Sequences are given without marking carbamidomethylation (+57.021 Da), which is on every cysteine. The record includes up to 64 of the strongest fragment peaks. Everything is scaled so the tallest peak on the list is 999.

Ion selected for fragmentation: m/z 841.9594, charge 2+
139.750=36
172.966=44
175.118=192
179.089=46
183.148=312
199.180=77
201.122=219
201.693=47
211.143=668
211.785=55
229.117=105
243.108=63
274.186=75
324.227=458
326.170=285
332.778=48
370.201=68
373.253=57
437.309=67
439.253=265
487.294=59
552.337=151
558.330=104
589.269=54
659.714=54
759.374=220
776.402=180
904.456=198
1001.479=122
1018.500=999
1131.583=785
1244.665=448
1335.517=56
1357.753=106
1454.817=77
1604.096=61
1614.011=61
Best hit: DLPLLINQW[Dioxidation]ANVVR, probability 90%
Precursor error: -6.5 ppm
Explained intensity: 90%
Cleavages seen: 12 of 13
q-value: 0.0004
Measured neutral mass: 1681.904 Da
Order not shown by the fragments: D1-L2
Ion assignments: 175.118 y1; 183.148 internal-LP-CO; 201.122 a2; 211.143 internal-LP; 229.117 b2; 243.108 internal-NQ; 274.186 y2; 324.227 internal-LPL; 326.170 b3; 373.253 y3; 437.309 internal-LPLL; 439.253 b4; 487.294 y4; 552.337 b5; 558.330 y5; 759.374 y6-NH3; 776.402 y6; 904.456 y7; 1001.479 y8-NH3; 1018.500 y8; 1131.583 y9; 1244.665 y10; 1357.753 y11; 1454.817 y12

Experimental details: Sample organism: Flavobacterium johnsoniae UW101. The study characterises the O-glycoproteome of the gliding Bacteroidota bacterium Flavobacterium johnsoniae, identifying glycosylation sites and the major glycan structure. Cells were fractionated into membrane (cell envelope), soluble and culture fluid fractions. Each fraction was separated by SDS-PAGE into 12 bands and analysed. Recorded for this sample: strain: UW101; material: soluble fraction; extract: SDS-PAGE gel bands, trypsin digest. Peptides were generated by digestion with trypsin. The spectra were recorded on Orbitrap Fusion Lumos.